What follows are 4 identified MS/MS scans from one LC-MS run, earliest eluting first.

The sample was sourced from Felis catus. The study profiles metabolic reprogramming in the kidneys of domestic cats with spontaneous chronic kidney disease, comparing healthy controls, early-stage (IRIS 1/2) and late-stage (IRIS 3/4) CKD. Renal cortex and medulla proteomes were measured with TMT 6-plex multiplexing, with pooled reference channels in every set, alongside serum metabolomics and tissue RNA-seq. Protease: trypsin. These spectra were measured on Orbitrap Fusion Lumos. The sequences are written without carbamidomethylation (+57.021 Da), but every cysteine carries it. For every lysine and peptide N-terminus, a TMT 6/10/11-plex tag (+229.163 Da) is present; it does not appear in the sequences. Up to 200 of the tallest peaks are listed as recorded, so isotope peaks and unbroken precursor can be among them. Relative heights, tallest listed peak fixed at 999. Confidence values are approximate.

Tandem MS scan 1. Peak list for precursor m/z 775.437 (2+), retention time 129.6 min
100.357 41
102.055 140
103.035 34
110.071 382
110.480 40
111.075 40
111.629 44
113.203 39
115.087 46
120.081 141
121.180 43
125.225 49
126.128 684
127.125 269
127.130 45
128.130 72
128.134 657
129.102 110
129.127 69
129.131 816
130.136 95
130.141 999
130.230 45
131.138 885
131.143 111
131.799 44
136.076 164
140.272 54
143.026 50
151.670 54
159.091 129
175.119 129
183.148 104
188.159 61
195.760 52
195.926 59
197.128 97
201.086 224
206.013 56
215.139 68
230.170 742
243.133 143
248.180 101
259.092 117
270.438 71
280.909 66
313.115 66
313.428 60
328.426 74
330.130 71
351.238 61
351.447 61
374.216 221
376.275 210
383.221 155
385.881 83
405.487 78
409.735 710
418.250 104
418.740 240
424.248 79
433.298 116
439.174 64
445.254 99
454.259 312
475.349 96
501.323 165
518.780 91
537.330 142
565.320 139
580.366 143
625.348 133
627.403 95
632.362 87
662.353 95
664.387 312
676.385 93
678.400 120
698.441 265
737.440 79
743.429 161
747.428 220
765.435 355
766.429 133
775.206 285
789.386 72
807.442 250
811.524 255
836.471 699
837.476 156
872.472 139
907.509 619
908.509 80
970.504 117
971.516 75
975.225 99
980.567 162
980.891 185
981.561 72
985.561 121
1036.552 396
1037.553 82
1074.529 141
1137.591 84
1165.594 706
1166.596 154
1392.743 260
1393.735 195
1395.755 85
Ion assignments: 376.275 y1 +K; 433.298 y2 +G; 580.366 y3 +F; 743.429 y4 +Y; 872.472 y5 +E; 985.561 y6 +I; 418.250 b2 +ST; 565.320 b3 +F; 678.400 b4 +I; 807.442 b5 +E; 970.504 b6 +Y; 537.330 a3; 766.429 p-H2O 2+; 102.055 Imm-E; 120.081 Imm-F; 136.076 Imm-Y; 230.170 tag ion; 126.128 reporter ion; 127.125 reporter ion; 127.130 reporter ion; 128.130 reporter ion; 128.134 reporter ion; 129.127 reporter ion; 129.131 reporter ion; 130.136 reporter ion; 130.141 reporter ion; 131.138 reporter ion; 131.143 reporter ion; 971.516 b6 M+1
Possible sequences: {"STFIEYFGK": "99%"}
Chemical formula: C69[13C]8H114N12[15N]2O19; Taxon: Felis catus; Observed mass: 1548.859 Da

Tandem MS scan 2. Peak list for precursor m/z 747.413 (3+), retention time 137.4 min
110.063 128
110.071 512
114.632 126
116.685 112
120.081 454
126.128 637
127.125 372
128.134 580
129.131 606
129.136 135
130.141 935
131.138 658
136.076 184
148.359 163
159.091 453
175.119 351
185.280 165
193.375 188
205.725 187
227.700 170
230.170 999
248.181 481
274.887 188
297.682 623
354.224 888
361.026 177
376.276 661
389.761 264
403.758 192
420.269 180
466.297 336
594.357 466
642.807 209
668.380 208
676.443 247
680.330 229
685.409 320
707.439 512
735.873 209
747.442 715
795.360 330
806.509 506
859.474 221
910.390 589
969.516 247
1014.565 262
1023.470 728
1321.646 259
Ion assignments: 175.119 y1 +R; 680.330 y5; 795.360 y6 +D; 910.390 y7 +D; 1023.470 y8 +I; 1321.646 y11 +GQL; 466.297 b2 +HV; 594.357 b3 +Q; 297.682 b3 2+; 707.439 b4 +L; 354.224 b4 2+; 806.509 b5 +V; 403.758 b5 2+; 110.071 Imm-H; 136.076 Imm-Y; 230.170 tag ion; 126.128 reporter ion; 127.125 reporter ion; 128.134 reporter ion; 129.131 reporter ion; 129.136 reporter ion; 130.141 reporter ion; 131.138 reporter ion
Possible sequences: {"HVQLVLGQLIDDNYLDR": "99%"}
Chemical formula: C97[13C]4H163N26[15N]O30; Taxon: Felis catus; Observed mass: 2239.217 Da

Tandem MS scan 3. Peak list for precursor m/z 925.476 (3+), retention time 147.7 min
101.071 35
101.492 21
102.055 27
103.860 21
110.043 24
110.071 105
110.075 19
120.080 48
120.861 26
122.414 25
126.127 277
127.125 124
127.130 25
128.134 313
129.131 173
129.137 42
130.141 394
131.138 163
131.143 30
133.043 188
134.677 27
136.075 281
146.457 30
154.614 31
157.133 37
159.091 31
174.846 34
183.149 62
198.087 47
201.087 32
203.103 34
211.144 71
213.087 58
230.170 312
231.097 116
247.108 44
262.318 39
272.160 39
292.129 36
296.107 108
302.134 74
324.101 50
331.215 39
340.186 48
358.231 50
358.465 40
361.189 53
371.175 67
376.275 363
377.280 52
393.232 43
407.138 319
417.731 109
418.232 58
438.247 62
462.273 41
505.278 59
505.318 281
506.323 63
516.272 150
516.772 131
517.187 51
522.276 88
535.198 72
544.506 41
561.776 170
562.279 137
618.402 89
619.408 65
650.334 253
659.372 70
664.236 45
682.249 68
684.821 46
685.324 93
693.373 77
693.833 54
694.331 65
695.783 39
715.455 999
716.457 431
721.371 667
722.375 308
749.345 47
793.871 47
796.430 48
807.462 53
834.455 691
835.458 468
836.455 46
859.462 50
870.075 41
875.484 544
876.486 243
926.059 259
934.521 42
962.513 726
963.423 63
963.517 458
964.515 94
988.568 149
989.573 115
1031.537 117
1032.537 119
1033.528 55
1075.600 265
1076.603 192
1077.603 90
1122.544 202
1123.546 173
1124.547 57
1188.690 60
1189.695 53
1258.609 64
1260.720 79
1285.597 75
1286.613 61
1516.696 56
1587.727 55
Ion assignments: 376.275 y1 +K; 505.318 y2 +E; 618.402 y3 +I; 715.455 y4 +P; 358.231 y4 2+; 875.484 y5 +C; 438.247 y5 2+; 988.568 y6 +L; 1075.600 y7 +S; 1188.690 y8 +I; 393.232 b1 +Y; 522.276 b2 +E; 650.334 b3 +Q; 721.371 b4 +A; 834.455 b5 +I; 962.513 b6 +Q; 1122.544 b7 +C; 1285.597 b8 +Y; 693.373 a4; 934.521 a6; 183.149 int(PI-CO); 201.087 int(EA); 203.103 int(TE-CO); 211.144 int(PI); 213.087 int(TE-H2O); 231.097 int(TE); 272.160 int(AIS); 296.107 int(CY-CO); 302.134 int(TEA); 324.101 int(CY); 340.186 int(PIE); 371.175 int(LCP); 101.071 Imm-Q; 102.055 Imm-E; 133.043 Imm-C(cam); 136.075 Imm-Y; 230.170 tag ion; 126.127 reporter ion; 127.125 reporter ion; 127.130 reporter ion; 128.134 reporter ion; 129.131 reporter ion; 129.137 reporter ion; 130.141 reporter ion; 131.138 reporter ion; 131.143 reporter ion; 377.280 y1 M+1; 506.323 y2 M+1; 619.408 y3 M+1; 716.457 y4 M+1; 722.375 b4 M+1; 835.458 b5 M+1; 836.455 b5 M+2; 876.486 y5 M+1; 963.517 b6 M+1; 964.515 b6 M+2; 989.573 y6 M+1; 1076.603 y7 M+1; 1077.603 y7 M+2; 1123.546 b7 M+1; 1124.547 b7 M+2; 1189.695 y8 M+1
Possible sequences: {"YEQAIQCYTEAISLCPIEK": "99%"}
Chemical formula: C117[13C]8H198N26[15N]2O38S2; Taxon: Felis catus; Observed mass: 2773.406 Da

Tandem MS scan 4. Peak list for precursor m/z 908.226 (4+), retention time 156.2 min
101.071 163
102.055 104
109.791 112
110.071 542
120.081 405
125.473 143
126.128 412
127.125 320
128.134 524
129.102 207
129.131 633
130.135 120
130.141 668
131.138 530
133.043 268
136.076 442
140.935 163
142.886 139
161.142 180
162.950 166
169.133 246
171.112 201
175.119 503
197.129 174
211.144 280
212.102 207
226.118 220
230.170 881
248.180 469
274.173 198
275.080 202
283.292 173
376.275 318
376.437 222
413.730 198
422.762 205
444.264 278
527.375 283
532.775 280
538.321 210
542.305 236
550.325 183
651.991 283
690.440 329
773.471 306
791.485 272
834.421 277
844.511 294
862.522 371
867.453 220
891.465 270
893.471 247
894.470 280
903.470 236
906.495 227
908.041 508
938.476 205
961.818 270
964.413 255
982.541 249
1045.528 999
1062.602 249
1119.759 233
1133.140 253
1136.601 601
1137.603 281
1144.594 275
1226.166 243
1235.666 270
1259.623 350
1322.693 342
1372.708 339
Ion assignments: 175.119 y1 +R; 1045.528 y9; 1144.594 y10 +V; 1259.623 y11 +D; 1372.708 y12 +L; 527.375 b3 +LAL; 690.440 b4 +Y; 791.485 b5 +T; 862.522 b6 +A; 1136.601 b9 +CGG; 1235.666 b10 +V; 1322.693 b11 +S; 773.471 b5-H2O; 844.511 b6-H2O; 275.080 int(CGG); 538.321 int(PVLLD); 101.071 Imm-Q; 102.055 Imm-E; 133.043 Imm-C(cam); 136.076 Imm-Y; 230.170 tag ion; 126.128 reporter ion; 127.125 reporter ion; 128.134 reporter ion; 129.131 reporter ion; 130.135 reporter ion; 130.141 reporter ion; 131.138 reporter ion; 1137.603 b9 M+1
Possible sequences: {"LALYTACGGVSPQQCLPVLLDVGTNNEELLR": "90%"}
Chemical formula: C155[13C]4H262N41[15N]O50S2; Taxon: Felis catus; Observed mass: 3628.875 Da